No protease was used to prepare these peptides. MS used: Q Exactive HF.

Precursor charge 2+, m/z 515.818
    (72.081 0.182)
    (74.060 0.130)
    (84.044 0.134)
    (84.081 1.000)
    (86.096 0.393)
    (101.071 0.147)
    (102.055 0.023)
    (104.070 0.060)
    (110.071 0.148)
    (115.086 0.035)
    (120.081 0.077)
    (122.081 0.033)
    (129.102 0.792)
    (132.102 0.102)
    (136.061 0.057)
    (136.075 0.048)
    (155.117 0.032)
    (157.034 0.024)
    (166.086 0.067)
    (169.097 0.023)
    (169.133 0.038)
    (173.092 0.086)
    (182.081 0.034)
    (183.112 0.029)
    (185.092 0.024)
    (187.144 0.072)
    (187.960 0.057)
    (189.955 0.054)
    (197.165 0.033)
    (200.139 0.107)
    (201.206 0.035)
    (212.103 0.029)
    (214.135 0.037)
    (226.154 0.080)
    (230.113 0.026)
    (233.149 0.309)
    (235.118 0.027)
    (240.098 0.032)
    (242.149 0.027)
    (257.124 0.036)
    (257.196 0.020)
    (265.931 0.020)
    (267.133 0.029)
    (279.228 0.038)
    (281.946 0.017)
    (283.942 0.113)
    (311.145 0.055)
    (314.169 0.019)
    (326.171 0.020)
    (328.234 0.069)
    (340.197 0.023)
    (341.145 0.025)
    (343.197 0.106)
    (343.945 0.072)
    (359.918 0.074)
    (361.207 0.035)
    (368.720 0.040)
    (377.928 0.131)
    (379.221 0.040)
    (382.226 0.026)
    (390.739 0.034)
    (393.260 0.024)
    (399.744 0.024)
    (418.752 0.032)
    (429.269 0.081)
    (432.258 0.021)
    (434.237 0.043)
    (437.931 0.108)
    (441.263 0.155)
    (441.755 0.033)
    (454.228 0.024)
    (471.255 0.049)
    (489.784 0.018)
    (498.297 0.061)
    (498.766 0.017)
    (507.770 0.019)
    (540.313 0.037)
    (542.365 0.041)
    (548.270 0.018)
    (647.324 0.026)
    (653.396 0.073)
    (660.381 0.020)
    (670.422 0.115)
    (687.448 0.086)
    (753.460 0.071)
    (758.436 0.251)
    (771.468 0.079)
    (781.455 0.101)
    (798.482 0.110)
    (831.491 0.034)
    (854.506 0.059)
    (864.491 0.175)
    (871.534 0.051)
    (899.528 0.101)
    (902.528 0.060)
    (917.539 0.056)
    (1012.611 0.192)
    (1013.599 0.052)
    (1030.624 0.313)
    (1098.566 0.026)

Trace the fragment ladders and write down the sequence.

From precursor m/z 515.818 and charge 2+, the neutral mass comes to 1029.621 Da.

y ladder as read from the C-terminus, with water plus a proton (19.018) as the base:
y1 132.102: +113.084 = L/I
y2 233.149: +101.047 = T
y3 361.207: +128.058 = Q
y 831.491: +470.284 = residues not identified by this step
y 902.528: +71.037 = A
Taking the last y ion from MH+ leaves 128.10 = K

Starting from a proton (1.007), the b series reads from the N-terminus:
b2 200.139: +199.132 = perhaps A + K (order unknown)
b3 328.234: +128.095 = K
b5 542.365: +214.131 = perhaps L/I + T (order unknown)
b6 670.422: +128.057 = Q
b7 798.482: +128.060 = Q
b8 899.528: +101.046 = T
Last b ion to whole peptide (MH+, less water): 113.09 = L/I

That gives KAK<214.131>QQTL; these steps do not settle the rest. Leu and Ile weigh the same, so both are written L.

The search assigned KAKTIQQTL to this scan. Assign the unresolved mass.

The gap of 214.131 is TI, calculated 214.132.
The whole peptide comes to 1029.618 Da, against 1029.621 measured.

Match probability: 99%
Matched peaks: 132.102 is y1; 233.149 is y2; 361.207 is y3; 831.491 is y7; 902.528 is y8; 200.139 is b2; 328.234 is b3; 542.365 is b5; 670.422 is b6; 798.482 is b7; 399.744 is b7++; 899.528 is b8; 343.197 is y3-H2O; 471.255 is y4-H2O; 183.112 is b2-NH3; 653.396 is b6-NH3; 781.455 is b7-NH3; 390.739 is b7-H2O++; 441.263 is b8-H2O++; 441.755 is b8-NH3++; 871.534 is a8; 1030.624 is parent; 74.060 is immonium T; 84.044 is immonium Q-NH3; 84.081 is immonium K-NH3; 86.096 is immonium L/I; 101.071 is immonium Q